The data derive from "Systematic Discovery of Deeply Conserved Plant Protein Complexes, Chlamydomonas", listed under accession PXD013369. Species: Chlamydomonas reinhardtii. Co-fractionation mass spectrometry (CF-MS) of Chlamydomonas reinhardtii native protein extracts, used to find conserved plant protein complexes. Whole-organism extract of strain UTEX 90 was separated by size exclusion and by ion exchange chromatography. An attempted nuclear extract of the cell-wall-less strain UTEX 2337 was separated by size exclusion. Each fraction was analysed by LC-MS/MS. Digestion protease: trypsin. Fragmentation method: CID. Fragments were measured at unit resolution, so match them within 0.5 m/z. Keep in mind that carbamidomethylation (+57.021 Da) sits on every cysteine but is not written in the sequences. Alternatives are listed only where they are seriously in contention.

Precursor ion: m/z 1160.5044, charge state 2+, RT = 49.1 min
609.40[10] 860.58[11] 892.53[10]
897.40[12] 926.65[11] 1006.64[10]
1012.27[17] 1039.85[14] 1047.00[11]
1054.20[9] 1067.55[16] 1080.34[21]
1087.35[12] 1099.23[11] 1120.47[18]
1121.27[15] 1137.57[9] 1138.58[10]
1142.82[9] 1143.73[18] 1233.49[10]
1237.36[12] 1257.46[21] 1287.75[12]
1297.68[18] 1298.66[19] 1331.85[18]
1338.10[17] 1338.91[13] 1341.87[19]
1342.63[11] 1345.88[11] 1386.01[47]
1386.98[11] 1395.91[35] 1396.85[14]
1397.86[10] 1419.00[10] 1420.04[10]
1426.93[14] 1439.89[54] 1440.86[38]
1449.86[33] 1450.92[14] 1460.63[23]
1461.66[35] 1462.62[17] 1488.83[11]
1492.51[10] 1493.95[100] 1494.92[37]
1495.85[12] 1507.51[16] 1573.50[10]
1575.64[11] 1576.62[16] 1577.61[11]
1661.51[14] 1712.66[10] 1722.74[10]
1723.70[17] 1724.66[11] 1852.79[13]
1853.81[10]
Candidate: IGQGIEFDYCCCHASFSLR, probability 0.90
Modifications: only the fixed ones | Chemical formula: C99H146N28O31S3 | Monoisotopic mass: 2318.9871 Da | Error: +3.1 ppm | Explained intensity: 12% | Bonds covered: 7 of 18 | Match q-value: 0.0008 | Protein's organism: Chlamydomonas reinhardtii
Assigned peaks: y5 609.40, b8 860.58, y14^2 926.65, y9-NH3 1120.47, y9-NH3+i 1121.27, y9 1137.57, y10 1297.68, y11 1460.63, y12 1575.64, y13 1722.74